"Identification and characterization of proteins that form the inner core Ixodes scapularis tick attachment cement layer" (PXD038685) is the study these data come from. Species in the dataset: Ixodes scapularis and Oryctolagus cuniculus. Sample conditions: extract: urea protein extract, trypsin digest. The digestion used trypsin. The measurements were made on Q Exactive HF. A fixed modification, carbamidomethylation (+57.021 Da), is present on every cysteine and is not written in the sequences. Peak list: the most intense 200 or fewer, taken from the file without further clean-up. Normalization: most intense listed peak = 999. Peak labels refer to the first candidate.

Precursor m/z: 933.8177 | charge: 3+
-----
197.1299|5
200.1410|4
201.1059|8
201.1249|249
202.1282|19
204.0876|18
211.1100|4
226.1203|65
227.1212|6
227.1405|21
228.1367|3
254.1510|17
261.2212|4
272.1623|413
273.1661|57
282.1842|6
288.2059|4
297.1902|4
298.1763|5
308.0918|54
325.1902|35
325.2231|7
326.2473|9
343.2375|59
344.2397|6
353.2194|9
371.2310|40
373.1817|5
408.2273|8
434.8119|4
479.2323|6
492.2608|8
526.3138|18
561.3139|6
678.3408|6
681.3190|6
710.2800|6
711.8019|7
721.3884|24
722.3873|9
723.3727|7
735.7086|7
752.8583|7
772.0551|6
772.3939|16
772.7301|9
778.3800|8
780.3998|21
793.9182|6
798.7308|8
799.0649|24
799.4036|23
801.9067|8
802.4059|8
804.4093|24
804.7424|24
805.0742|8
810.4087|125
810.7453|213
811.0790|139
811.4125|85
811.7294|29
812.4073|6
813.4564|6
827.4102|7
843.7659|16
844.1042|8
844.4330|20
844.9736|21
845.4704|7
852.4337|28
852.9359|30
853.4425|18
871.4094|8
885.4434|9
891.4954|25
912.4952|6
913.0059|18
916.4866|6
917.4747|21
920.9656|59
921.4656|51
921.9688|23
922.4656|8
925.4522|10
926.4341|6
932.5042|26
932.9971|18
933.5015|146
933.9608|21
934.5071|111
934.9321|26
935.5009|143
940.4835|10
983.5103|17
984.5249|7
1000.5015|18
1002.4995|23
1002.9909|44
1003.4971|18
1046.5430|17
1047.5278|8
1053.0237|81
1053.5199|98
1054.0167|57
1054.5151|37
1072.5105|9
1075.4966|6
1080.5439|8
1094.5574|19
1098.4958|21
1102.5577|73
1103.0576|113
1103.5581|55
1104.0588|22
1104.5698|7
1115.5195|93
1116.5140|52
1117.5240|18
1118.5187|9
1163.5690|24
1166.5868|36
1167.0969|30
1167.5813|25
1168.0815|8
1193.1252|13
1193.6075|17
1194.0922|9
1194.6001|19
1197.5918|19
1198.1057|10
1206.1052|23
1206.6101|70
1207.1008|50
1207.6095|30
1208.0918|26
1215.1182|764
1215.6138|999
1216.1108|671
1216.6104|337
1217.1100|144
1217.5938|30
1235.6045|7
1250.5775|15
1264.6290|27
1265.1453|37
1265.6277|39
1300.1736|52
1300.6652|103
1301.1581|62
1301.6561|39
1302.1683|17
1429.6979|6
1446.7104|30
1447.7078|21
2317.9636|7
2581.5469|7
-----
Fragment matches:
y8: 780.3998
y10: 1000.5015
y11: 1163.5690
y12: 1250.5775
y14: 1446.7104
y15++: 801.9067
y16++: 852.4337
y17++: 920.9656
y18++: 1002.4995
y19++: 1053.0237
y20++: 1102.5577
y21++: 1166.5868
y22++: 1215.1182
y24++: 1300.1736
b2: 201.1249
b3: 272.1623
b4: 371.2310
y4-NH3: 373.1817
y9-H2O: 925.4522
y9-NH3: 926.4341
y14-NH3: 1429.6979
y22-H2O++: 1206.1052
y22-NH3++: 1206.6101
b3-H2O: 254.1510
b4-H2O: 353.2194
a4: 343.2375
internal VP: 197.1299
internal QV-CO: 200.1410
internal PQ: 226.1203
internal QV: 228.1367
internal VPQ: 325.1902
b2 M+1: 202.1282
internal PQ M+1: 227.1212
b3 M+1: 273.1661
a4 M+1: 344.2397
y15++ M+1: 802.4059
y16++ M+1: 852.9359
y16++ M+2: 853.4425
y17++ M+1: 921.4656
y17++ M+2: 921.9688
y17++ M+3: 922.4656
y19++ M+1: 1053.5199
y19++ M+2: 1054.0167
y19++ M+3: 1054.5151
y20++ M+1: 1103.0576
y20++ M+2: 1103.5581
y20++ M+3: 1104.0588
y21++ M+1: 1167.0969
y22++ M+1: 1215.6138
y22++ M+2: 1216.1108
y22++ M+3: 1216.6104
y24++ M+1: 1300.6652
y24++ M+2: 1301.1581
y24++ M+3: 1301.6561
y14 M+1: 1447.7078
Likeliest peptide: TVAVPQVTYHTRPVSYGYGYGIGGTR 99%
Mods: none | Chemical formula: C127H191N35O37 | Calculated monoisotopic mass: 2798.4140 Da | Mass error: +6.2 ppm | Bond coverage: 15 of 25 | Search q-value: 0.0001 | Protein's organism: Ixodes scapularis | Precursor neutral mass: 2798.431 Da